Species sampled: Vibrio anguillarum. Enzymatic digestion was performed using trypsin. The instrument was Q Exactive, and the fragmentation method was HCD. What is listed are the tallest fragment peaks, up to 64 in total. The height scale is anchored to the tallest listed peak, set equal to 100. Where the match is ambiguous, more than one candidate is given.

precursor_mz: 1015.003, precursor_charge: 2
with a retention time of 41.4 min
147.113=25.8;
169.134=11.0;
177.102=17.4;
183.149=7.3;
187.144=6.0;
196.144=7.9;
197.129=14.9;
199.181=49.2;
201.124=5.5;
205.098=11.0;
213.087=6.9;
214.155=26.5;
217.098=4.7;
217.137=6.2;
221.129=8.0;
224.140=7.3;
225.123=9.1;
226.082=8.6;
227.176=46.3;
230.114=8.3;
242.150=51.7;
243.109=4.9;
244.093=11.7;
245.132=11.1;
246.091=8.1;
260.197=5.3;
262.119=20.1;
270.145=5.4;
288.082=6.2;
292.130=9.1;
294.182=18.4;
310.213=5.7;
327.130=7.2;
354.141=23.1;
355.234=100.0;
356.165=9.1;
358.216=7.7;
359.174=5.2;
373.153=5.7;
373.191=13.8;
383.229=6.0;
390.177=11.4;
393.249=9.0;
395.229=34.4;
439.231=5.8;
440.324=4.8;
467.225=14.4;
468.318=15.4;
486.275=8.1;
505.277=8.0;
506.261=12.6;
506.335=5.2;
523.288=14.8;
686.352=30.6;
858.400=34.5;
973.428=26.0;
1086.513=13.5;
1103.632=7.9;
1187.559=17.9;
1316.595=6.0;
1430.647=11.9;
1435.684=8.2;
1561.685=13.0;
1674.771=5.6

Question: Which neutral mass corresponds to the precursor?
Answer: The m/z less the proton mass (1.00728), all multiplied by 2, is 2027.991 Da.

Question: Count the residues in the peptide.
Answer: Its length is 17 residues.

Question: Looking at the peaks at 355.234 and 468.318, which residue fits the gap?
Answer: Gap 113.084: leucine or isoleucine (L/I), residue mass 113.084.

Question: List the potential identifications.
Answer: LLQLMNETIDGDYQTFK (secure)

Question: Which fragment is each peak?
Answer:
y(1)	147.113
y(2)	294.182
y(3)	395.229
y(4)	523.288
y(5)	686.352
y(7)	858.400
y(8)	973.428
y(9)	1086.513
y(10)	1187.559
y(11)	1316.595
y(12)	1430.647
y(13)	1561.685
y(14)	1674.771
b(2)	227.176
b(3)	355.234
b(4)	468.318
y(4)-H2O	505.277
y(4)-NH3	506.261
a(2)	199.181
a(4)	440.324
internal-LQ-CO	214.155
internal-LM-CO	217.137
internal-NE-H2O	226.082
internal-QT	230.114
internal-LQ	242.150
internal-NE	244.093
internal-LM	245.132
internal-MN	246.091
internal-DGD	288.082
internal-YQ	292.130
internal-LMN	359.174
internal-QLM	373.191
internal-LQLM	486.275

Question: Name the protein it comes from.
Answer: Pyruvate dehydrogenase E1 component (aceE, A0A289G9Q7), residues 309 to 325.

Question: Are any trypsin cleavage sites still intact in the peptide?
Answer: The peptide contains none.

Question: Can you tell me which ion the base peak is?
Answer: The signal at m/z 355.234 corresponds to b(3), namely the first 3 residues (LLQ), charge 1+.

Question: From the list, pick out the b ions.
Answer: b2, b3 and b4.